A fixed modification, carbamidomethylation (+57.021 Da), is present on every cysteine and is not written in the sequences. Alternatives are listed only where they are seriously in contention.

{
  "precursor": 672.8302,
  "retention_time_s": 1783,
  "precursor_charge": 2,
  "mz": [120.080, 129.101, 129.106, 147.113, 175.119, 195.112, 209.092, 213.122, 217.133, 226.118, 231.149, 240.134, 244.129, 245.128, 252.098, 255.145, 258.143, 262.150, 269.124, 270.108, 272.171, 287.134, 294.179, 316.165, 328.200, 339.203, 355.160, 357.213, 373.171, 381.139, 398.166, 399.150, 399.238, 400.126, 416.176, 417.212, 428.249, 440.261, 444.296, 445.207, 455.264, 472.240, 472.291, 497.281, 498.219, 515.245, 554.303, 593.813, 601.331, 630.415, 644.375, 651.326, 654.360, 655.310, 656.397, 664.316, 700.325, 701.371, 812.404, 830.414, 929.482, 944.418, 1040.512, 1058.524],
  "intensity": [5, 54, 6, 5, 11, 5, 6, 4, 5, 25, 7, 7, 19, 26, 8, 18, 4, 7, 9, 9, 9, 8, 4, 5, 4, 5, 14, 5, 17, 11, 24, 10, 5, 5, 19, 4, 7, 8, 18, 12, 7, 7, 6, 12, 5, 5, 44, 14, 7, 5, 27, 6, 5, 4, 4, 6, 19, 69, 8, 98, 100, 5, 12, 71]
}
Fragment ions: {"120.080": "F immonium", "175.119": "y1", "226.118": "int. GPA", "240.134": "int. KE-H2O", "255.145": "y2-NH3", "258.143": "int. KE", "269.124": "b2-H2O", "270.108": "b2-NH3", "272.171": "y2", "287.134": "b2", "339.203": "int. KEV-H2O", "357.213": "int. KEV", "398.166": "b3-H2O", "399.150": "b3-NH3", "416.176": "b3", "440.261": "y4", "497.281": "y5", "498.219": "b4-NH3", "515.245": "b4", "554.303": "y6", "593.813": "y11^2", "664.316": "parent-NH3^2", "701.371": "y7", "812.404": "y8-H2O", "830.414": "y8", "929.482": "y9", "1040.512": "y10-H2O", "1058.524": "y10"}
Candidate: [Carbamyl]-DKEVEFGGPAPR, probability 0.99
Chemical formula: C58H89N17O20
Intensity explained: 63%
Cleavages seen: 10 of 11
From protein: YLP motif-containing protein 1 (YLPM1, P49750)
Protein's organism: Homo sapiens
Order not fixed by the main ion series: P9-A10

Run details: Organism of origin: Homo sapiens. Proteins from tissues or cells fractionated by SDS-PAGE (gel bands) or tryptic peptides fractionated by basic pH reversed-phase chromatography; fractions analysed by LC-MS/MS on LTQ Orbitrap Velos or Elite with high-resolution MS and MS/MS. Sample details: clinical group: histologically normal; time: fetal; material: testis; extract: basic reversed-phase peptide fractionation; method: basic reversed-phase fractionation, LTQ Orbitrap Elite; fraction: 07. The proteins were cleaved with trypsin. Fragmentation | HCD.